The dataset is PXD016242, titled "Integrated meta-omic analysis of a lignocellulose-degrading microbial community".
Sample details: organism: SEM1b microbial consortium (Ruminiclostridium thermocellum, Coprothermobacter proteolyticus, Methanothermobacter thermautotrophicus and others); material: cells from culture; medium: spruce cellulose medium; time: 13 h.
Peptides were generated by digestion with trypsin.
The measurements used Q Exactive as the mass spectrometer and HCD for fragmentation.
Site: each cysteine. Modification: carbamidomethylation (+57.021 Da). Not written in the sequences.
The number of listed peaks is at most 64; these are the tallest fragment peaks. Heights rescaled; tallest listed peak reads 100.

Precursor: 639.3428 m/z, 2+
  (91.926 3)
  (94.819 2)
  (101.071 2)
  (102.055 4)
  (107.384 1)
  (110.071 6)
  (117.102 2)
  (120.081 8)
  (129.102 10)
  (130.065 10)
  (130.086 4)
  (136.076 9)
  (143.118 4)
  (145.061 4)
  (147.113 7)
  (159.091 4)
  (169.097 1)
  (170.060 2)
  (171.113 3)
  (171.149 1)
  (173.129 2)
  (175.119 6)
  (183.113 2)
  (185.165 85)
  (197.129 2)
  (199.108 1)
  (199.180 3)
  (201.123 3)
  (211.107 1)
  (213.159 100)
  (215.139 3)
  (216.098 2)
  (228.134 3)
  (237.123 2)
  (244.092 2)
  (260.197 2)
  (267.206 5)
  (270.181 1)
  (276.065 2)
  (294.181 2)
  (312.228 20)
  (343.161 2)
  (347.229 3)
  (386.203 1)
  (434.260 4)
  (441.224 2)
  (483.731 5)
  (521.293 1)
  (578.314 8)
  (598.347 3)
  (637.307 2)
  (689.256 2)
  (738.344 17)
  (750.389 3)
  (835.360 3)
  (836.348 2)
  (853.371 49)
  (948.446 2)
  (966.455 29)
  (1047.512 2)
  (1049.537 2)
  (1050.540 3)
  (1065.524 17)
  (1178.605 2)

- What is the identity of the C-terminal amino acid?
  That is lysine (K).

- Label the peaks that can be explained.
  213.16 b2, 185.17 a2, 853.37 y8, 966.46 y9, 312.23 b3, 1065.52 y10, 738.34 y7, 129.10 y1-H2O, 578.31 y6, 147.11 y1, 483.73 y9 2+, 434.26 y4, 145.06 internal GS, 130.09 y1-NH3, 347.23 y3, 201.12 internal SL, 835.36 y8-H2O, 173.13 internal SL-CO, 948.45 y9-H2O, 260.20 y2, 836.35 y8-NH3, 1178.61 y11, 1047.51 y10-H2O, 183.11 internal SL-H2O, 276.07 internal N[+0.9840]C, 521.29 y5

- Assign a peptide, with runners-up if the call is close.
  {"VLVIN[+0.9840]CGSSSLK": "99%"}

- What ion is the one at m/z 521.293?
  mz=521.293; ion=y5; description=the last 5 residues (SSSLK), charge 1+

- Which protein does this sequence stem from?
  Acetate kinase (ackA, F4LVK7, Tepidanaerobacter acetatoxydans), residues 4 to 15.

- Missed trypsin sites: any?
  Missed sites: 0.